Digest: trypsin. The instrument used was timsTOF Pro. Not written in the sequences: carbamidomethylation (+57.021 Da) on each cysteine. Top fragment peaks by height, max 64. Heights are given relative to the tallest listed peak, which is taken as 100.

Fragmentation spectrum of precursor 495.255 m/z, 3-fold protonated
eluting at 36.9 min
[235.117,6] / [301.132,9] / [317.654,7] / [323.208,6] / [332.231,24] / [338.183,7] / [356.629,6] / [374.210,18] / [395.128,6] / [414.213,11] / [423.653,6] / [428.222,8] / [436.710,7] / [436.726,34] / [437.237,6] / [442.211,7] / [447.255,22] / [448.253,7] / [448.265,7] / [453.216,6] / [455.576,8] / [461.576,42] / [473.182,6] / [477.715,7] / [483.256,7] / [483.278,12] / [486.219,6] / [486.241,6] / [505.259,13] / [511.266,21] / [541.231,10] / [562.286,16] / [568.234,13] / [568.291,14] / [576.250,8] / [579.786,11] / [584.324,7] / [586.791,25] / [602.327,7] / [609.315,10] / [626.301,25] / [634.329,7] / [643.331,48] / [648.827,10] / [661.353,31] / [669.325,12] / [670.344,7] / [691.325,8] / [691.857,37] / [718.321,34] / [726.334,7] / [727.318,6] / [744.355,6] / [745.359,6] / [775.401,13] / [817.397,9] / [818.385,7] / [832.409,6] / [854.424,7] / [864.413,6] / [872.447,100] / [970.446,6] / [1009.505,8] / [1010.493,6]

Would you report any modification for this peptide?
No reportable modification.

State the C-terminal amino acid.
Residue: lysine (K).

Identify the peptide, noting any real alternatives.
TPIYHPNVDDKGK (99%)

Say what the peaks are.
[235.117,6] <internal-HP> / [301.132,9] <internal-YH> / [317.654,7] <unassigned> / [323.208,6] <unassigned> / [332.231,24] <y3> / [338.183,7] <unassigned> / [356.629,6] <unassigned> / [374.210,18] <internal-PIY> / [395.128,6] <unassigned> / [414.213,11] <internal-IYH> / [423.653,6] <unassigned> / [428.222,8] <y8-NH3 2+> / [436.710,7] <unassigned> / [436.726,34] <y8 2+> / [437.237,6] <unassigned> / [442.211,7] <unassigned> / [447.255,22] <y4> / [448.253,7] <unassigned> / [448.265,7] <unassigned> / [453.216,6] <unassigned> / [455.576,8] <unassigned> / [461.576,42] <y12 3+> / [473.182,6] <unassigned> / [477.715,7] <unassigned> / [483.256,7] <unassigned> / [483.278,12] <unassigned> / [486.219,6] <unassigned> / [486.241,6] <unassigned> / [505.259,13] <y9 2+> / [511.266,21] <internal-PIYH> / [541.231,10] <unassigned> / [562.286,16] <y5> / [568.234,13] <unassigned> / [568.291,14] <unassigned> / [576.250,8] <unassigned> / [579.786,11] <unassigned> / [584.324,7] <unassigned> / [586.791,25] <y10 2+> / [602.327,7] <unassigned> / [609.315,10] <unassigned> / [626.301,25] <unassigned> / [634.329,7] <y11-H2O 2+> / [643.331,48] <y11 2+> / [648.827,10] <unassigned> / [661.353,31] <y6> / [669.325,12] <b12 2+> / [670.344,7] <unassigned> / [691.325,8] <unassigned> / [691.857,37] <y12 2+> / [718.321,34] <unassigned> / [726.334,7] <unassigned> / [727.318,6] <unassigned> / [744.355,6] <unassigned> / [745.359,6] <unassigned> / [775.401,13] <y7> / [817.397,9] <unassigned> / [818.385,7] <unassigned> / [832.409,6] <unassigned> / [854.424,7] <y8-H2O> / [864.413,6] <unassigned> / [872.447,100] <y8> / [970.446,6] <unassigned> / [1009.505,8] <y9> / [1010.493,6] <unassigned>